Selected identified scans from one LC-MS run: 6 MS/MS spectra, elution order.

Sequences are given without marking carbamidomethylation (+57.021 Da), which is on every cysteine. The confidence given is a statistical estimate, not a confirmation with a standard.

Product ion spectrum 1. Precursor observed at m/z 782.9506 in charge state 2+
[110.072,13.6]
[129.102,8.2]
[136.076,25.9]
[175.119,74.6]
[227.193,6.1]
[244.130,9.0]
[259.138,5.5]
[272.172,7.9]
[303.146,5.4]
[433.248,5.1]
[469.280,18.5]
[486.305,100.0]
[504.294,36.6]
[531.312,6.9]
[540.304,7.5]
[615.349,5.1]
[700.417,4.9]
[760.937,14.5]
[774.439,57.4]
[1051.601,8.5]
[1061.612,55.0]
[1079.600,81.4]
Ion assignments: 175.119 y1, 486.305 y4, 615.349 y5, 433.248 y7(2+), 1061.612 y9, 531.312 y9(2+), 504.294 b4, 700.417 b6, 1079.600 b9, 540.304 b9(2+), 259.138 y2-17, 469.280 y4-17, 1051.601 a9, 774.439 prec-17(2+), 110.072 immonium H, 136.076 immonium Y
Sequences that fit:
* LAYRPVHLEPLTR - probable
Monoisotopic mass: 1563.8885 Da
Explained intensity: 91%
Precursor neutral mass: 1563.887 Da

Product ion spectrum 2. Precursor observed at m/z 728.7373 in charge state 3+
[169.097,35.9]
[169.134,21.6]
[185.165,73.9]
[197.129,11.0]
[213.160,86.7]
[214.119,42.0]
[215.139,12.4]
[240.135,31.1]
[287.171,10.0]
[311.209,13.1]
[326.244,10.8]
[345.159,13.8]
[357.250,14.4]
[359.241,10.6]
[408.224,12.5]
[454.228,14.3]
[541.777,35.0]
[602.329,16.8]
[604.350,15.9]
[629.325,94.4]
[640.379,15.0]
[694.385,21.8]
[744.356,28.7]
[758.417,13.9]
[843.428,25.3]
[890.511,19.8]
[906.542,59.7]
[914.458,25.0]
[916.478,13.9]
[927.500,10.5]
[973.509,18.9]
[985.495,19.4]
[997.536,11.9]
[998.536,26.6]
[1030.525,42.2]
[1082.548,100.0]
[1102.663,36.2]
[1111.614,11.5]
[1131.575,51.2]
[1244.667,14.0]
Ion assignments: 629.325 y5, 744.356 y6, 843.428 y7, 914.458 y8, 985.495 y9, 1082.548 y10, 541.777 y10(2+), 213.160 b2, 906.542 b10, 1102.663 b12, 927.500 y19-17(2+), 185.165 a2, 169.097 int(PA), 169.134 int(PV-28), 197.129 int(PV), 214.119 int(AAA), 240.135 int(PAA), 287.171 int(TGK), 408.224 int(PPAAA), 454.228 int(PAAVD)
Sequences that fit:
* LVTGKPPAAAPVPAAVDPVREE - probable
Monoisotopic mass: 2183.1950 Da
Explained intensity: 68%
Precursor neutral mass: 2183.190 Da

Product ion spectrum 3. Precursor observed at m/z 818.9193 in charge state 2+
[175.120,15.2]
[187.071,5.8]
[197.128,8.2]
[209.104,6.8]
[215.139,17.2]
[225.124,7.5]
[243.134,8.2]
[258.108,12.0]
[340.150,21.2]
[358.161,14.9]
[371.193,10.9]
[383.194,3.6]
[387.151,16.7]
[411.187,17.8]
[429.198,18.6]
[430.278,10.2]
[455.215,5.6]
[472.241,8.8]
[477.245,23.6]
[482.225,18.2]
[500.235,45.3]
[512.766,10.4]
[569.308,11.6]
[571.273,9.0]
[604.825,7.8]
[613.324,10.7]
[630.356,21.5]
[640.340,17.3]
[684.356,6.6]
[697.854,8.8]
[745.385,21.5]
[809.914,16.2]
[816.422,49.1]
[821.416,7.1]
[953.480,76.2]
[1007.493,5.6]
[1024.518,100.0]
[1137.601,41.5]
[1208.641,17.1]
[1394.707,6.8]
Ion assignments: 175.120 y1, 430.278 y4, 630.356 y6, 745.385 y7, 816.422 y8, 953.480 y9, 477.245 y9(2+), 1024.518 y10, 512.766 y10(2+), 1137.601 y11, 569.308 y11(2+), 1208.641 y12, 604.825 y12(2+), 640.340 y13(2+), 1394.707 y14, 697.854 y14(2+), 243.134 b2, 358.161 b3, 429.198 b4, 500.235 b5, 613.324 b6, 684.356 b7, 821.416 b8, 225.124 b2-18, 340.150 b3-18, 411.187 b4-18, 482.225 b5-18, 215.139 a2, 472.241 a5, 809.914 prec-18(2+), 187.071 int(DA), 209.104 int(AH), 258.108 int(DAA), 371.193 int(LDAA), 387.151 int(ADAE)
Sequences that fit:
* ELDAAIAHADAEIAAR - confident
Monoisotopic mass: 1635.8216 Da
Explained intensity: 96%
Precursor neutral mass: 1635.824 Da

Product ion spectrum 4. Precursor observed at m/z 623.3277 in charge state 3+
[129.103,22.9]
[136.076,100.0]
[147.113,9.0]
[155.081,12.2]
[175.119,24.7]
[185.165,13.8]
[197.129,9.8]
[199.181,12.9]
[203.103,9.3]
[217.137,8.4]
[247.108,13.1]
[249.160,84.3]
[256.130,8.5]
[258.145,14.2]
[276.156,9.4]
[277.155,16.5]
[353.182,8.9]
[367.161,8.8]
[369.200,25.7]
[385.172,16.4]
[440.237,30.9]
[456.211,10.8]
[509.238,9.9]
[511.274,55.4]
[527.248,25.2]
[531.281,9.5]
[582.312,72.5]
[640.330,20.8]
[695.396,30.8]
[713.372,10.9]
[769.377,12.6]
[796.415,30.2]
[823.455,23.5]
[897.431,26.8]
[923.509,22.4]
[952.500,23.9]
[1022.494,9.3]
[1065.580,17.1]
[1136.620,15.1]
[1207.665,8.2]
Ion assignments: 175.119 y1, 369.200 y3, 440.237 y4, 511.274 y5, 582.312 y6, 695.396 y7, 823.455 y8, 952.500 y9, 1065.580 y10, 1136.620 y11, 1207.665 y12, 796.415 y16(2+), 531.281 y16(3+), 277.155 b2, 249.160 a2, 155.081 int(PG), 256.130 int(PGT), 385.172 int(PGTE), 456.211 int(PGTEA), 527.248 int(PGTEAA), 136.076 immonium Y
Sequences that fit:
* LYPGTEAALEQLAAAGHR - confident
Monoisotopic mass: 1866.9588 Da
Explained intensity: 72%
Precursor neutral mass: 1866.961 Da

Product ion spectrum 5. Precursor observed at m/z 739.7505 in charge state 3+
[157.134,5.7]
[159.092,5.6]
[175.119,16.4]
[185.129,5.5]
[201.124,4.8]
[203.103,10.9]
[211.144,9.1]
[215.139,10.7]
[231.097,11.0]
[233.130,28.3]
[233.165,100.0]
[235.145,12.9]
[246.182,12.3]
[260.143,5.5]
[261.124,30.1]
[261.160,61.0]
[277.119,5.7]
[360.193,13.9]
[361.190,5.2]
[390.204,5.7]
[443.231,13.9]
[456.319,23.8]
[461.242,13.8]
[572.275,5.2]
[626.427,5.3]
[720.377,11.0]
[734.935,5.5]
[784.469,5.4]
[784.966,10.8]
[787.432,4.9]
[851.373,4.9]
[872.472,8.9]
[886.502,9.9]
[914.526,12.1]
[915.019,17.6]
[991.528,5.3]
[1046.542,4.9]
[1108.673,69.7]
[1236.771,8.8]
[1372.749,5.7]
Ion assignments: 246.182 y2, 456.319 y4, 626.427 y6, 1108.673 y12, 1236.771 y13, 734.935 y15(2+), 784.469 y16(2+), 914.526 y18(2+), 261.160 b2, 390.204 b3, 872.472 b17-18(2+), 233.165 a2, 201.124 int(VT), 211.144 int(LP), 233.130 int(PY-28), 260.143 int(MK), 261.124 int(PY), 277.119 int(FE), 360.193 int(PYV), 361.190 int(TMK), 461.242 int(PYVT), 720.377 int(PYVTMK), 915.019 y18(2+) isotope
Sequences that fit:
* LFEPYVTMKPGGTGLGLPIVK - probable
Monoisotopic mass: 2216.2279 Da
Explained intensity: 76%
Precursor neutral mass: 2216.230 Da

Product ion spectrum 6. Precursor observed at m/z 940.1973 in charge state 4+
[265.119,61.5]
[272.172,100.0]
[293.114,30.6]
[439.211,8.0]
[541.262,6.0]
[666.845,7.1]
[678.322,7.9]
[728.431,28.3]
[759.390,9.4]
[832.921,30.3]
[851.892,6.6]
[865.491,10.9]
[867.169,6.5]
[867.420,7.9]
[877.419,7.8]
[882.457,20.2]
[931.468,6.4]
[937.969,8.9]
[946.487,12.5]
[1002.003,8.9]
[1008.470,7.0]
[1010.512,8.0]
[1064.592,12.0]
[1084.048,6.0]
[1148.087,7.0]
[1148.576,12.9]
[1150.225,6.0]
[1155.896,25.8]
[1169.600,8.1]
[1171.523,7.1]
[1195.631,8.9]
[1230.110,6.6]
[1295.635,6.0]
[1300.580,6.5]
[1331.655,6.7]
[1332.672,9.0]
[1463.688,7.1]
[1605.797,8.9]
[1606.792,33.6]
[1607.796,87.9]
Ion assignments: 728.431 y6, 865.491 y7, 1064.592 y9, 1195.631 y10, 1332.672 y11, 666.845 y11(2+), 759.390 y13(2+), 832.921 y14(2+), 882.457 y15(2+), 946.487 y16(2+), 1010.512 y17(2+), 1084.048 y18(2+), 1148.087 y20(2+), 1155.896 y30(3+), 867.169 y30(4+), 293.114 b2, 1300.580 b11, 937.969 y16-17(2+), 1002.003 y17-17(2+), 265.119 a2, 541.262 int(PSNEL), 678.322 int(PSNELH), 867.420 y30(4+) isotope
Sequences that fit:
* YEPSNELHQAMYGAFQQVFGQHMAQHPIELTR - probable
Monoisotopic mass: 3756.7566 Da
Explained intensity: 51%
Precursor neutral mass: 3756.760 Da

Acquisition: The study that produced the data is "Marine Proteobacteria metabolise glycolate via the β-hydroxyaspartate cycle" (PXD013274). Material from Paracoccus denitrificans PD1222 was analysed. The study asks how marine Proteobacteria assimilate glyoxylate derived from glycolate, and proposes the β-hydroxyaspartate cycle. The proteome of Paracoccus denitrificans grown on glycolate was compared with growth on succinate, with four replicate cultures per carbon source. Sample conditions: strain: PD1222; material: cells; time: mid-exponential phase; extract: SDS lysate, tryptic peptides (SP3). The digestion used trypsin. Spectra were acquired on Q Exactive.